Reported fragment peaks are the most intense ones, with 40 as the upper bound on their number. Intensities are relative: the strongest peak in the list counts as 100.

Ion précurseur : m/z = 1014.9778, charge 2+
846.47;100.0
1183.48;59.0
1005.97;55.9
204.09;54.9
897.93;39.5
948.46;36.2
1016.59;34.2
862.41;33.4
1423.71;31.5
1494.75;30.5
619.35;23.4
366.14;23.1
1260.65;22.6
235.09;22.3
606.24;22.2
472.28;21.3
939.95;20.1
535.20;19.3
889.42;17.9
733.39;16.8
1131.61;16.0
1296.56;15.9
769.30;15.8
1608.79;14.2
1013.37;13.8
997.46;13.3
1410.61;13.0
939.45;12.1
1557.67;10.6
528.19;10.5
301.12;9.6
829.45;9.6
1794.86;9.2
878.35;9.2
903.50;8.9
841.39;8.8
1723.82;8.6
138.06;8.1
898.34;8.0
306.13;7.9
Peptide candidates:
1. KTEIFNIGLDEYANDATD, 0.99
Modifications: none
Molecular formula: C88H133N21O34
Calculated monoisotopic mass: 2027.9324 Da
Specificity: one end was not made by the enzyme
Residues whose order the peaks leave open: K1-I4
Peak labels: y2 235.09, int AND 301.12, y3 306.13, b4 472.28, y5 535.20, y6 606.24, b5 619.35, b6 733.39, y7 769.30, b7-NH3 829.45, b7 846.47, b15 2+ 862.41, b16-NH3 2+ 889.42, b16 2+ 897.93, y8 898.34, b8 903.50, b17-H2O 2+ 939.45, b17-NH3 2+ 939.95, b17 2+ 948.46, precursor-H2O 2+ 1005.97, y9 1013.37, b9 1016.59, b10 1131.61, y11 1183.48, b11 1260.65, y12 1296.56, y13 1410.61, b12 1423.71, b13 1494.75, y14 1557.67, b14 1608.79, b15 1723.82, b16 1794.86

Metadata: The protease used was trypsin. The peptide ions were fragmented by HCD; the mass spectrometer was Orbitrap Fusion Lumos.